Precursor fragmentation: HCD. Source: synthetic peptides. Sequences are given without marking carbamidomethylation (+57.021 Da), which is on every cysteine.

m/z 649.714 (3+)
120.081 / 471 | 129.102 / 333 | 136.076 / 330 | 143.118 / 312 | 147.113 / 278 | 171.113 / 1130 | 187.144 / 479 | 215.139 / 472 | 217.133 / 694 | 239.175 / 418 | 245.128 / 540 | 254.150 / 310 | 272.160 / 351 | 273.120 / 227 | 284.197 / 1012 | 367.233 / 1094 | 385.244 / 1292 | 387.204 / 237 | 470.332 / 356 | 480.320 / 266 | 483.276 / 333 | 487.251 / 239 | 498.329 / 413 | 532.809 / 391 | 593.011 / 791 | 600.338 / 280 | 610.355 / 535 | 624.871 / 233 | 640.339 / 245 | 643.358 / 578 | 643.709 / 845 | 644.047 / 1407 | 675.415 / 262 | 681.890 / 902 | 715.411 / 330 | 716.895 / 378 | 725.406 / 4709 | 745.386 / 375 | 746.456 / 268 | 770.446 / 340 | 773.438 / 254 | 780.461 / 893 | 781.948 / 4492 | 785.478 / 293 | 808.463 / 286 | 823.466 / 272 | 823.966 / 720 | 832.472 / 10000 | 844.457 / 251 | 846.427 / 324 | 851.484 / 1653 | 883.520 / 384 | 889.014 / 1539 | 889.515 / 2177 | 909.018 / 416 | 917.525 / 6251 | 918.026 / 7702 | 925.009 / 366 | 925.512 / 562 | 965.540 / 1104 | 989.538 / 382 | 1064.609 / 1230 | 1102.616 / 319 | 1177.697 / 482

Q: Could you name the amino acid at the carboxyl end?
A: Lysine (K).

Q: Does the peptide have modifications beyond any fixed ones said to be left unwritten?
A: No.

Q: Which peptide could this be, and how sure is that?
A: IGITLSNAIVNAGLTSFKK, probability 0.99

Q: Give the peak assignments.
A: imm. F at 120.081, y1-H2O at 129.102, a2 at 143.118, y1 at 147.113, b2 at 171.113, internal IT-CO at 187.144, internal IT at 215.139, internal GIT-H2O at 254.150, internal GIT at 272.160, internal SNA at 273.120, b3 at 284.197, b4-H2O at 367.233, b4 at 385.244, a5 at 470.332, b5-H2O at 480.320, y9^2+ at 483.276, b5 at 498.329, y10^2+ at 532.809, y17^3+ at 593.011, y5 at 610.355, y12^2+ at 624.871, p-H2O^3+ at 643.709, p-H2O^3+ isotope at 644.047, y13^2+ at 681.890, y14-NH3^2+ at 716.895, y14^2+ at 725.406, b8 at 770.446, y15-NH3^2+ at 773.438, y7 at 780.461, y15^2+ at 781.948, y16-H2O^2+ at 823.466, y16-NH3^2+ at 823.966, y16^2+ at 832.472, b9 at 883.520, y17^2+ at 889.014, y17^2+ isotope at 889.515, y18-NH3^2+ at 909.018, y18^2+ at 917.525, y18^2+ isotope at 918.026, y9 at 965.540, y10 at 1064.609, y11 at 1177.697